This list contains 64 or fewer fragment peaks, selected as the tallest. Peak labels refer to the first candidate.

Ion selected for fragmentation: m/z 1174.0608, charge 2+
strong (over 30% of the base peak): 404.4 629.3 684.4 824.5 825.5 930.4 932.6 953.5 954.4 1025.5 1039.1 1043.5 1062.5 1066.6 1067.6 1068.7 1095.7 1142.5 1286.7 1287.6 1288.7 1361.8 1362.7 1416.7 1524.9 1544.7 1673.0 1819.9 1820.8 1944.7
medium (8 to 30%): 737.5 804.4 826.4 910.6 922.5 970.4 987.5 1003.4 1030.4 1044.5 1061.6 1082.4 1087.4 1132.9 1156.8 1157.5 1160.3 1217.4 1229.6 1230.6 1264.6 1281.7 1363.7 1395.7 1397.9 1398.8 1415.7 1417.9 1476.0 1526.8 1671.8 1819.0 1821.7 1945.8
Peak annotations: y4 404.4 | y7 737.5 | y8 824.5 | y9 953.5 | y10 1066.6 | y11 1229.6 | y12 1286.7 | y13 1415.7 | y15 1671.8 | y16 1819.0 | b8 804.4 | b9 932.6 | b10 1061.6 | b12 1281.7 | y14-NH3 1526.8 | b10-H2O 1043.5 | b12-NH3 1264.6
Match: SAIASVM(ox)QQEGYIESFSVAGEK
Conf.: firm, 99%
Not ruled out: none
Mods: oxidation on M7 | Precursor error: +0.9 ppm | Share of listed intensity explained: 24% | Bonds covered: 11 of 21 | Observed mass: 2346.107 Da | Order not fixed by the main ion series: S1-V6, F16-V18, A19-K22

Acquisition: Species in the dataset: Bathymodiolus thermophilus and Bathymodiolus azoricus. The sample: material: gill tissue. The peptides come from proteins digested with trypsin. Fragment tolerance: 0.5 m/z.